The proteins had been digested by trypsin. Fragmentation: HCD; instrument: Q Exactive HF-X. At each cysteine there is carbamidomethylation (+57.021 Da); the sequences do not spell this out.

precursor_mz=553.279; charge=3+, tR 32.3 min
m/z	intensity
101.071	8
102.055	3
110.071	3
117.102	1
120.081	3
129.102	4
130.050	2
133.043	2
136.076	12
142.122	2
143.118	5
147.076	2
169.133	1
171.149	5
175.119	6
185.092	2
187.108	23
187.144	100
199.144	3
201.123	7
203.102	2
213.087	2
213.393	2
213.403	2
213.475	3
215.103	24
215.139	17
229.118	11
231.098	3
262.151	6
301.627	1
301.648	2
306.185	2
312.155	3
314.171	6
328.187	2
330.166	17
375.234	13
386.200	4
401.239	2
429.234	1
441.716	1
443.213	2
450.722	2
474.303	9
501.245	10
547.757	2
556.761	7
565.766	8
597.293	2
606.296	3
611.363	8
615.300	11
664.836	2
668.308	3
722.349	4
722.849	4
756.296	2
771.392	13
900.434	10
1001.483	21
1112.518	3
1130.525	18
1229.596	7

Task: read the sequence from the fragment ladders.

Precursor at m/z 553.279 and 3+, hence neutral mass 1656.815 Da.

y-ion ladder, read starting at the C-terminus, from H2O plus a proton (19.018):
y1 175.119: +156.101 = R
y2 262.151: +87.032 = S
y3 375.234: +113.083 = L/I
y4 474.303: +99.069 = V
y5 611.363: +137.060 = H
y6 771.392: +160.029 = C(+57.02)
y7 900.434: +129.042 = E
y8 1001.483: +101.049 = T
y9 1130.525: +129.042 = E
y10 1229.596: +99.071 = V
Delta (MH+ - last y): 428.23 = an unassigned stretch

Start at 1.007 (a proton) and follow the b series from the N-terminus:
b2 215.139: +214.132 = possibly L/I + T (order not shown)
b3 330.166: +115.027 = D
b4 429.234: +99.068 = V

Sequence with mass gaps: [214.132]DVVETECHVLSR. Any L could be I.

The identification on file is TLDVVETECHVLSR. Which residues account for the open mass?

214.132 = TL (calculated 214.132)
Whole peptide: calculated 1656.814 Da, measured 1656.815.

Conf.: firm
Fragment matches:
102.055 → imm(E)
110.071 → imm(H)
133.043 → imm(C(cam))
171.149 → internal-VV-CO
175.119 → y1
187.108 → internal-DV-CO
187.144 → a2
199.144 → internal-VV
201.123 → internal-LS
203.102 → internal-ET-CO
213.087 → internal-ET-H2O
215.103 → internal-DV
215.139 → b2
229.118 → internal-LD
231.098 → internal-ET
262.151 → y2
306.185 → y5++
312.155 → b3-H2O
314.171 → internal-DVV
328.187 → internal-LDV
330.166 → b3
375.234 → y3
386.200 → y6++
401.239 → a4
429.234 → b4
441.716 → y7-H2O++
443.213 → internal-DVVE
450.722 → y7++
474.303 → y4
501.245 → y8++
556.761 → y9-H2O++
565.766 → y9++
606.296 → y10-H2O++
611.363 → y5
615.300 → y10++
664.836 → y11++
722.349 → y12++
722.849 → y12++ iso1
771.392 → y6
900.434 → y7
1001.483 → y8
1112.518 → y9-H2O
1130.525 → y9
1229.596 → y10